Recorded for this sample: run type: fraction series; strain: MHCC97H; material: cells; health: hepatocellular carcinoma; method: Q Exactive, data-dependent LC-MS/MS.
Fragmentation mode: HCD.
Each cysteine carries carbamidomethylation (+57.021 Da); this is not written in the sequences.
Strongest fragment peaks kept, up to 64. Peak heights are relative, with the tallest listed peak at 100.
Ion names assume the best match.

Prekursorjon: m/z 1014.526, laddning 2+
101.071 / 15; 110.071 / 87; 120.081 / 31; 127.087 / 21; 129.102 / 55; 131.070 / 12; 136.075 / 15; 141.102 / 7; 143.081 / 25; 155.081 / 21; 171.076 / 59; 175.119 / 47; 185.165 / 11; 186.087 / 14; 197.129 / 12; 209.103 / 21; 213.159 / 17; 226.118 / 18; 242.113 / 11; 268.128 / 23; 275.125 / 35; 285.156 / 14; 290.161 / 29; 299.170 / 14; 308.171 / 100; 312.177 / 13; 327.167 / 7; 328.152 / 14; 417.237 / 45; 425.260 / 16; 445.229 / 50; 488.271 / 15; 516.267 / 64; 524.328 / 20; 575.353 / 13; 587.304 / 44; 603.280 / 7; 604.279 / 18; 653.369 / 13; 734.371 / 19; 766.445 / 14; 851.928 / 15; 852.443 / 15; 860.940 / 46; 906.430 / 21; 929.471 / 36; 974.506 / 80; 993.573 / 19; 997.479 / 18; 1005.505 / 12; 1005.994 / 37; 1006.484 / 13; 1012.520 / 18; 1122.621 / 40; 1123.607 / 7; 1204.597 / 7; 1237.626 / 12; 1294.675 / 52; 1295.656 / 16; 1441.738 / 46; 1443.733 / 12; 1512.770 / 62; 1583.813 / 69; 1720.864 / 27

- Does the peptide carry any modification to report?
  Negative.

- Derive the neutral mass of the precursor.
  2027.037 Da; that is (m/z − 1.00728) times 2.

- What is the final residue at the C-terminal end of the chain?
  Arginine [R].

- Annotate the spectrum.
  imm H (110.071), imm F (120.081), internal AA (143.081), y1 (175.119), internal VI-CO (185.165), internal HA (209.103), internal VI (213.159), internal HH (275.125), b3-H2O (290.161), b3 (308.171), y2 (312.177), a4 (417.237), y3 (425.260), b4 (445.229), a5 (488.271), b5 (516.267), y4 (524.328), b6 (587.304), y5 (653.369), b7 (734.371), y16-H2O 2+ (851.928), y16 2+ (860.940), y17 2+ (929.471), y9 (993.573), parent-H2O 2+ (1005.505), y10 (1122.621), y12 (1294.675), y13 (1441.738), y14 (1512.770), y15 (1583.813), y16 (1720.864)

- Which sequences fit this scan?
  AVHHAAFGDEGAVIEVLHR, 99%

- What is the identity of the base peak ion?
  At m/z 308.171 the ion is b3, which denotes the first 3 residues (AVH), charge 1+.

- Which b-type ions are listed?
  b3, b4, b5, b6 and b7.

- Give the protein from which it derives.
  E3 ubiquitin-protein ligase MIB1 (MIB1, Q86YT6), residues 500 to 518.